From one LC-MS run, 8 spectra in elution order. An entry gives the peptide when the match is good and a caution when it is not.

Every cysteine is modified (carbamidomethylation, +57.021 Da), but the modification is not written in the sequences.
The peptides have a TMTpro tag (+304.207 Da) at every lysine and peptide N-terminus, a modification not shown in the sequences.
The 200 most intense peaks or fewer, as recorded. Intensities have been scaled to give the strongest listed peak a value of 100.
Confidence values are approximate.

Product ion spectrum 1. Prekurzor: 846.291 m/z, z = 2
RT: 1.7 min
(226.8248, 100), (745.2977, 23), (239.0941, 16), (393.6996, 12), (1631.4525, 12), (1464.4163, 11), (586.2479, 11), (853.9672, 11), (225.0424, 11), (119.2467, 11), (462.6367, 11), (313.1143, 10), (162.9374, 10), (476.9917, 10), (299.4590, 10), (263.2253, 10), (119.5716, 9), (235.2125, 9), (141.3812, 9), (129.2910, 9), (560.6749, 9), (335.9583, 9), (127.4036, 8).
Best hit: none found

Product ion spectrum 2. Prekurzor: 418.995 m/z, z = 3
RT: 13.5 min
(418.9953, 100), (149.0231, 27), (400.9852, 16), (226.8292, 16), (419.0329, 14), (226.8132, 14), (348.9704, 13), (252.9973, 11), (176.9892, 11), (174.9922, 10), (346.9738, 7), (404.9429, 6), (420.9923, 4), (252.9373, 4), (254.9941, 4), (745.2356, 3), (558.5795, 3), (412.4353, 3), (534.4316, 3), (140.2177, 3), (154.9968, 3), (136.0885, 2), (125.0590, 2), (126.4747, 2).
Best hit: no confident match

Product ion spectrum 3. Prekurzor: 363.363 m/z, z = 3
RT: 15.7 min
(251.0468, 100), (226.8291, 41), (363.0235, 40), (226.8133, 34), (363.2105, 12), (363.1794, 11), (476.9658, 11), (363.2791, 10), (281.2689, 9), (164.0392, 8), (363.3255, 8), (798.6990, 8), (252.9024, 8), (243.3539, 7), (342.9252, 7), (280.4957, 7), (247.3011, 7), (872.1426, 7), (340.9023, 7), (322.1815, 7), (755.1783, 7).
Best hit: unknown

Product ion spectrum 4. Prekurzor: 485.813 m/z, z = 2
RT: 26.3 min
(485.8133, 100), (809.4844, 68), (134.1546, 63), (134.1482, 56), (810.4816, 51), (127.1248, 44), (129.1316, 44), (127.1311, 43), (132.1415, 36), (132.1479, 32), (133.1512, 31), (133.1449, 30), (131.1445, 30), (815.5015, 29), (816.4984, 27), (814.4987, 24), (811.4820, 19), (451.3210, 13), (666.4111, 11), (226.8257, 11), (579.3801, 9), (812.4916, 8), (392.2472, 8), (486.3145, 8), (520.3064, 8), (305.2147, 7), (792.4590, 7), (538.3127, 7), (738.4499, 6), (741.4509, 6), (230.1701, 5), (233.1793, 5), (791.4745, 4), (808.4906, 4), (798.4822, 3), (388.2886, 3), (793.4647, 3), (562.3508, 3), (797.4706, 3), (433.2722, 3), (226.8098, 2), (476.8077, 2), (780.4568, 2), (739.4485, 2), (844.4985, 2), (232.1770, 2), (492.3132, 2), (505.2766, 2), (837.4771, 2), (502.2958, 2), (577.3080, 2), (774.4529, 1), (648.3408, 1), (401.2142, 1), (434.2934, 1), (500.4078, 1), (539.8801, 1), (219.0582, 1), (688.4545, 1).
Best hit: no peptide assigned

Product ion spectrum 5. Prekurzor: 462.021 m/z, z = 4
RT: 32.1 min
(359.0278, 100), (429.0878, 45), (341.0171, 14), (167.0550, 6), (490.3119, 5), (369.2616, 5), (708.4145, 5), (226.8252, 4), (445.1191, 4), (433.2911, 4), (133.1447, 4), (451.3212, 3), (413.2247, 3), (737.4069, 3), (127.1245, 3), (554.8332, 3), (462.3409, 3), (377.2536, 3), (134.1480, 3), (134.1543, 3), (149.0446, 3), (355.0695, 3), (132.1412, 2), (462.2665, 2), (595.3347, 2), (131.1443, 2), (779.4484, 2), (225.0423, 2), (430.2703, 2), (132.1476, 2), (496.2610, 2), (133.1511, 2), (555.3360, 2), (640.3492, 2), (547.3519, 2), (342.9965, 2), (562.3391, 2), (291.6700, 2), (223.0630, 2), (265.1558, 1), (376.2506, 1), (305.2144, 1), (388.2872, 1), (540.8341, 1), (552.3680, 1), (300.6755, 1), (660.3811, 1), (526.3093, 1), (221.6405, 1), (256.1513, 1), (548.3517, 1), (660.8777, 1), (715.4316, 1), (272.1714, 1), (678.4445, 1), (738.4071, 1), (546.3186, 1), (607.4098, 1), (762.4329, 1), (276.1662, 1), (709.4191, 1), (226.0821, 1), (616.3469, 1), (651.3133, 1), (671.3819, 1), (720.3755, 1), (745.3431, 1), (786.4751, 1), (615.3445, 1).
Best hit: KQNEPNIHTR
Probability: 90%
Modifications: only the fixed ones
Protein's organism: Bdellovibrio bacteriovorus
Order not shown by the fragments: T9-R10
Interpreted peaks: b3 2+ 490.3119 | b1 2+ 369.2616 | b7-NH3 2+ 708.4145 | b2 2+ 433.2911 | reporter 133.1447 | y3 413.2247 | y6 737.4069 | reporter 127.1245 | b4 2+ 554.8332 | reporter 134.1480 | reporter 134.1543 | reporter 132.1412 | reporter 131.1443 | reporter 132.1476 | reporter 133.1511 | b4 2+ isotope 555.3360 | y5 640.3492 | tag ion 305.2144 | b6 2+ 660.3811 | y4 526.3093 | b6 2+ isotope 660.8777 | y6 isotope 738.4071 | b4-NH3 2+ 546.3186 | y2 276.1662 | y6-NH3 720.3755

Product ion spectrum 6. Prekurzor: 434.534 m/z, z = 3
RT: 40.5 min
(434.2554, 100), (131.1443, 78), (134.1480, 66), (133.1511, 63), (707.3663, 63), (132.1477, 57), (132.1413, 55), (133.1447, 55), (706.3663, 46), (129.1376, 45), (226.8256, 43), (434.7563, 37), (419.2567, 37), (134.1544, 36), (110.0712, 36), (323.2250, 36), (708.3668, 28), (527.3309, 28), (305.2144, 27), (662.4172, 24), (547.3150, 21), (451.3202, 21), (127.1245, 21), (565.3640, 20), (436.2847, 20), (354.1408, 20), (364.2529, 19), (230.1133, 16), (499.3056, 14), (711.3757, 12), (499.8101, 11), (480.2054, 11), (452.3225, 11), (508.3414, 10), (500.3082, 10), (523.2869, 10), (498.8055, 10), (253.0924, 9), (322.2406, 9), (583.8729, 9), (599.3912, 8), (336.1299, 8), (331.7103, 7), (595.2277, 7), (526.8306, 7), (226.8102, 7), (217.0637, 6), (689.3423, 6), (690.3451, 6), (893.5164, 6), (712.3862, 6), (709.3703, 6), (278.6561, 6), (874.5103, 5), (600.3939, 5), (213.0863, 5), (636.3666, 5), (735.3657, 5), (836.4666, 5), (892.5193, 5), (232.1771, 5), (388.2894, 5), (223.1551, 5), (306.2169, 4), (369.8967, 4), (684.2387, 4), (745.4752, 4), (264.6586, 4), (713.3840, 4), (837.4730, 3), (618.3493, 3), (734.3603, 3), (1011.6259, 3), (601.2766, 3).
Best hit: unassigned

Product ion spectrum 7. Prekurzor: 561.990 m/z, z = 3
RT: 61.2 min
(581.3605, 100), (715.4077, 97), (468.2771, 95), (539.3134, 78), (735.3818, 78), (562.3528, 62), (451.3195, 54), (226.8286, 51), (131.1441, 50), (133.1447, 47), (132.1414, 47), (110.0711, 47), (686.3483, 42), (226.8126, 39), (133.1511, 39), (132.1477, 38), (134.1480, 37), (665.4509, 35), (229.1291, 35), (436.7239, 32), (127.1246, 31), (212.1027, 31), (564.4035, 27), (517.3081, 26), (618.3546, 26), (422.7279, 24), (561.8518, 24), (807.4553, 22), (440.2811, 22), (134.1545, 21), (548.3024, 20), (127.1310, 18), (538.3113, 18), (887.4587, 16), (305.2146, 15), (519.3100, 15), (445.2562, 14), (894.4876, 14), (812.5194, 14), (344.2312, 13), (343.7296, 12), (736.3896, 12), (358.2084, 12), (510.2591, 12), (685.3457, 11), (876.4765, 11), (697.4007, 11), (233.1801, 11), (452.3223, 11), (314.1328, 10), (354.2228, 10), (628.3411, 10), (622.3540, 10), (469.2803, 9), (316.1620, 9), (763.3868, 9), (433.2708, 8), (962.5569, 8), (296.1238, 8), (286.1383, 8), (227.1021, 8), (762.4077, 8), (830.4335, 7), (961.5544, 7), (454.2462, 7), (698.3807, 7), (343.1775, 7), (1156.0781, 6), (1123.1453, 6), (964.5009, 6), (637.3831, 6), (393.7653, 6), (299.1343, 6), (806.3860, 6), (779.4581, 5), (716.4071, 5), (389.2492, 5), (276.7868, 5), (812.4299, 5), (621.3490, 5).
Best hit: VDTDHFTLK
Probability: 95%
Modifications: only the fixed ones
Protein's organism: Bdellovibrio bacteriovorus
Order not shown by the fragments: V1-D2, T3-D4
Interpreted peaks: b4 735.3818 | y1 451.3195 | reporter 131.1441 | reporter 133.1447 | reporter 132.1414 | immonium H 110.0711 | reporter 133.1511 | reporter 132.1477 | reporter 134.1480 | y3 665.4509 | b5 2+ 436.7239 | reporter 127.1246 | y2 564.4035 | reporter 134.1545 | reporter 127.1310 | tag ion 305.2146 | b2 519.3100 | y4 812.5194 | b4 isotope 736.3896 | b6 2+ 510.2591 | y1 isotope 452.3223
Probably co-isolated: YAM[Oxidation]IGDPTGALTR/3 at m/z 562.63, with y3 389.2492 | y5 517.3081 | b2 539.3134 | y6 618.3546 | b3 686.3483 | y7 715.4077 | y8 830.4335 | y9 887.4587

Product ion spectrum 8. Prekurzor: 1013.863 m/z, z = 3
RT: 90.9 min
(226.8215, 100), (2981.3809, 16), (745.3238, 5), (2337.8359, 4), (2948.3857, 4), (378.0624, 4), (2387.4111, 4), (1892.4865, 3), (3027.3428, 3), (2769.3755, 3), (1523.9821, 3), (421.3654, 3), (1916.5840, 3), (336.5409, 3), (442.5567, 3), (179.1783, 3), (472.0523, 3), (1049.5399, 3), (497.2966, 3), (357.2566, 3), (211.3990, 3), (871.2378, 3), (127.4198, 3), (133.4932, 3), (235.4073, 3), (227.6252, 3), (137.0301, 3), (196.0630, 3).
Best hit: no peptide assigned

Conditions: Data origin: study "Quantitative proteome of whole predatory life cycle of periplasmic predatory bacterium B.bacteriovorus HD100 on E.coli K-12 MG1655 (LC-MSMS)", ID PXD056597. Sample from Bdellovibrio bacteriovorus HD100. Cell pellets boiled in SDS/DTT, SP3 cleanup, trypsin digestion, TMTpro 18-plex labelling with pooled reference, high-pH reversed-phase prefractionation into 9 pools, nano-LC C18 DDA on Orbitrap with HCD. The sample: strain: HD100 and K-12 MG1655; material: cell pellet; genotype: wild type; medium: Ca/HEPES buffer. The protease used was trypsin. Acquired on Orbitrap Fusion Lumos.